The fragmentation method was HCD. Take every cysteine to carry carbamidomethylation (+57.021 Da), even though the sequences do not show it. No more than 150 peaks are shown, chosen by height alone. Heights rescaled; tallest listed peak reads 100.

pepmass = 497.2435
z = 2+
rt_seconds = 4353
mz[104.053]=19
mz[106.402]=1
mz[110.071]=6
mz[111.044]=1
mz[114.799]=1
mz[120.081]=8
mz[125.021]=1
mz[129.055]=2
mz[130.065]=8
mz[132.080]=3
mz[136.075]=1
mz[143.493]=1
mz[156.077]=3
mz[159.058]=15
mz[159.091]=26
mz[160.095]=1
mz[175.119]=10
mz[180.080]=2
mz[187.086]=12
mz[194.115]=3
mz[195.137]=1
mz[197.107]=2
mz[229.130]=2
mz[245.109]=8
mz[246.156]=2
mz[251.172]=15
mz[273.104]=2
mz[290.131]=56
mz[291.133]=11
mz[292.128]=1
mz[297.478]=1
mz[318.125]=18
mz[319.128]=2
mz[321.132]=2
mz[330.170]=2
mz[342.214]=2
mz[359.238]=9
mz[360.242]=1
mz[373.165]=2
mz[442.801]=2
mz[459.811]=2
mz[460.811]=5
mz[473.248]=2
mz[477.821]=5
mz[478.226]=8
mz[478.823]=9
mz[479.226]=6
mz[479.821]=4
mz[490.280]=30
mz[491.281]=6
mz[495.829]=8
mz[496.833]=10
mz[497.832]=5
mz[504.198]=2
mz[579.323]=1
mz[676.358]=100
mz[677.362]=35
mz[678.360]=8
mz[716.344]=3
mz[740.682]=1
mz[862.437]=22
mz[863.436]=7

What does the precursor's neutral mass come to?
Neutral mass: 992.472 Da; formula: (m/z − 1.00728) × 2.

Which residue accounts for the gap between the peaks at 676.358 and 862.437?
The spacing comes out at 186.079. That corresponds to tryptophan (W), residue mass 186.079.

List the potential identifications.
#1 MWWMLAR 99%

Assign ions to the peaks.
y1 +R at 175.12 | y2 +A at 246.16 | y3 +L at 359.24 | y4 +M at 490.28 | y5 +W at 676.36 | y6 +W at 862.44 | b2 +MW at 318.13 | b3 +W at 504.20 | y2-NH3 at 229.13 | y3-NH3 at 342.21 | y4-NH3 at 473.25 | y5-NH3^2 at 330.17 | a2 at 290.13 | int(WW) at 373.17 | imm. M at 104.05 | imm. W at 159.09 | imm. W iso1 at 160.10 | a2 iso1 at 291.13 | b2 iso1 at 319.13 | y3 iso1 at 360.24 | y4 iso1 at 491.28 | y5 iso1 at 677.36 | y5 iso2 at 678.36 | y6 iso1 at 863.44